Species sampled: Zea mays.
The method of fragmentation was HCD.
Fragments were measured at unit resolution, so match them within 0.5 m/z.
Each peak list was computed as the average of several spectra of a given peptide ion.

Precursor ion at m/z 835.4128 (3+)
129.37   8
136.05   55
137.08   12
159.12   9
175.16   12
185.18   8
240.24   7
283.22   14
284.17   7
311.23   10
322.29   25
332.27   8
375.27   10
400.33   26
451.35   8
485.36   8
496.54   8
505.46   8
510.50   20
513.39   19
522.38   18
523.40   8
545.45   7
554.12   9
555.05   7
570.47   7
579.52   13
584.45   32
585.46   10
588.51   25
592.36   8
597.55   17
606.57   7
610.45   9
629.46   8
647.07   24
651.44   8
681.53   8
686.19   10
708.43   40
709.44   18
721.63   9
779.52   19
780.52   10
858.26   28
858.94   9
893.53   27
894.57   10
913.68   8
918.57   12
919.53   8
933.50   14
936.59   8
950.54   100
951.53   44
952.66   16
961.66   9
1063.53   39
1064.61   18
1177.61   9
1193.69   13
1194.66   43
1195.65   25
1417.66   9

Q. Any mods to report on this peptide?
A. None.

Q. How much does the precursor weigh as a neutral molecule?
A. Take the m/z, subtract 1.00728, multiply what remains by 3, and you get 2503.217 Da.

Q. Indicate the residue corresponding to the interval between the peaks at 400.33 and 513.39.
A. Delta = 113.06; match: leucine or isoleucine (L/I) (residue mass 113.08).

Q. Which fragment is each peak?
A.
mz,ion
136.05,imm Y
175.16,y1
322.29,y2
332.27,b6-H2O++
400.33,b3
451.35,y3
485.36,a4
513.39,b4
522.38,y4
523.40,y4 13C
584.45,b5
585.46,b5 13C
597.55,b12-H2O++
606.57,b12++
647.07,b13-H2O++
651.44,y5
681.53,b6
708.43,y6
709.44,y6 13C
721.63,b14++
779.52,y7
780.52,y7 13C
893.53,y8
894.57,y8 13C
918.57,b9-H2O or b19-H2O++
933.50,y9-NH3
936.59,b9
950.54,y9
951.53,y9 13C
1063.53,y10
1064.61,y10 13C
1177.61,y11-NH3
1193.69,b12-H2O
1194.66,y11
1195.65,y11 13C

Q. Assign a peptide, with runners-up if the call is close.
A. VYHIAPPGTTSSVMLGNAGEAEFR
Est. probability: 99%
Could also be: none in contention

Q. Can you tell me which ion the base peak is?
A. The ion y9 accounts for m/z 950.54: the last 9 residues (GNAGEAEFR), charge 1+.

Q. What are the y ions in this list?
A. y1, y2, y3, y4, y5, y6, y7, y8, y9, y10 and y11.

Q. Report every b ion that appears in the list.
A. b3, b4, b5, b6, b9, b12 and b14.